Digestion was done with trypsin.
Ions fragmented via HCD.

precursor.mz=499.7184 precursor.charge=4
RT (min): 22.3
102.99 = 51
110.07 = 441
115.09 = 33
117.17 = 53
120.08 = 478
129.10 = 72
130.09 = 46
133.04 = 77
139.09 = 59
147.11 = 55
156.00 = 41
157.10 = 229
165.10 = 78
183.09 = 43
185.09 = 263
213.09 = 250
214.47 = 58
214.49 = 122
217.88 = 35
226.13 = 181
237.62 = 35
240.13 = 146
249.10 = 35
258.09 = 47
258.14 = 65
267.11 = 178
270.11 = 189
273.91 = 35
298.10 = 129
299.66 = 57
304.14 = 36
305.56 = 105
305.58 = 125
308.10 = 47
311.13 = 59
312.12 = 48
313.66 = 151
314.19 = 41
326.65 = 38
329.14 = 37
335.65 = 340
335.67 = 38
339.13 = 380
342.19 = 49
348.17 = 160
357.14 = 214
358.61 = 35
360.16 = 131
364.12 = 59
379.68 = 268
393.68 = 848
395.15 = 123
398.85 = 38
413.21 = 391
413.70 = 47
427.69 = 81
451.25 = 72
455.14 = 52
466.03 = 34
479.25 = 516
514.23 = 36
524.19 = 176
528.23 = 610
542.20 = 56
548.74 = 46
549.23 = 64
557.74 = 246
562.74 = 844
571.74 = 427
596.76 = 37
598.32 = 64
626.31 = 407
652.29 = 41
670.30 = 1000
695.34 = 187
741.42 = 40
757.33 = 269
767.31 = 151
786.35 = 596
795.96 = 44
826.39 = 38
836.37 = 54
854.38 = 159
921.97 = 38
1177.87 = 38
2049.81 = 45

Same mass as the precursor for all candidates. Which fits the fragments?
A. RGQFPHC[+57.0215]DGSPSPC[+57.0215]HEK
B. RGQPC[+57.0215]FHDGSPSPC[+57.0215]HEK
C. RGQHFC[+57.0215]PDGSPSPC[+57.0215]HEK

C, peptide RGQHFC[+57.0215]PDGSPSPC[+57.0215]HEK. How many b and y ions does each candidate match? 10 for A, 10 for B and 16 for C.

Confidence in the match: confident
Explained peaks:
immonium H: 110.07
immonium F: 120.08
y1-18: 129.10
y1-17: 130.09
immonium C(cam): 133.04
y1: 147.11
internal SP-28: 157.10
internal SP: 185.09
internal PD: 213.09
b4^2: 240.13
internal HE-18: 249.10
internal C[+57.0215]P: 258.09
y2-18: 258.14
internal HE: 267.11
internal PDG: 270.11
internal C[+57.0215]H: 298.10
internal FC[+57.0215]: 308.10
b5^2: 313.66
a3: 314.19
y5-18^2: 326.65
internal GSPS: 329.14
y5^2: 335.65
b3: 342.19
internal PDGS: 357.14
b6^2: 393.68
internal PC[+57.0215]H: 395.15
y3: 413.21
y7^2: 427.69
a4: 451.25
b4: 479.25
internal PC[+57.0215]HE: 524.19
b9^2: 528.23
b10-18^2: 562.74
b10^2: 571.74
y11-18^2: 596.76
a5: 598.32
b5: 626.31
y5-18: 652.29
y5: 670.30
y6: 757.33
b6: 786.35
y7-18: 836.37
y7: 854.38